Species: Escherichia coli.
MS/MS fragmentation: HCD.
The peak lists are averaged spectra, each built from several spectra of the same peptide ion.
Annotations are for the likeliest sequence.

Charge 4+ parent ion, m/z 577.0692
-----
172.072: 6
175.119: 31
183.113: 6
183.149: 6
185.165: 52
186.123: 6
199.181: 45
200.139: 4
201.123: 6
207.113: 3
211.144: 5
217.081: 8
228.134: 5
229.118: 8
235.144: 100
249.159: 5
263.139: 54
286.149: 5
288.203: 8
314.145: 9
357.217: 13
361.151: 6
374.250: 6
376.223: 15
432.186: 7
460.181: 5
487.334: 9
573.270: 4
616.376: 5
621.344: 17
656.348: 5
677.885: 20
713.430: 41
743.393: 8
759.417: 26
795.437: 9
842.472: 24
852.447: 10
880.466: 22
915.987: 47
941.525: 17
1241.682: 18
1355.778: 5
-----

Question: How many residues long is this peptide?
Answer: 21 residues.

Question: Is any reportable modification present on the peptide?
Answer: No modifications to list.

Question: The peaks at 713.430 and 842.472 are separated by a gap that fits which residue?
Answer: A residue mass of 129.043, that of glutamate (E), matches the observed gap of 129.042.

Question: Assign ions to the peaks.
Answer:
* 172.072 = internal GN
* 175.119 = y1+
* 200.139 = internal AK
* 201.123 = internal VE-CO
* 228.134 = internal VAG
* 229.118 = internal VE
* 235.144 = a2+
* 263.139 = b2+
* 314.145 = internal AGNA
* 357.217 = y6++
* 374.250 = y3+
* 376.223 = b3+
* 487.334 = y4+
* 616.376 = y5+
* 621.344 = y11++
* 677.885 = y12++
* 713.430 = y6+
* 759.417 = y13++
* 842.472 = y7+
* 880.466 = y16++
* 915.987 = y17++
* 1241.682 = y11+

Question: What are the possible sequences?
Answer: YVIVAGNAYLGDKVEPELAKR
Reliability: confident, 99%

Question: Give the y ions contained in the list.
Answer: y1, y3, y4, y5, y6, y7, y11, y12, y13, y16 and y17.

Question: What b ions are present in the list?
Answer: b2 and b3.

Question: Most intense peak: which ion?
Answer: m/z 235.144 is a2+: the first 2 residues (YV), charge 1+, minus CO.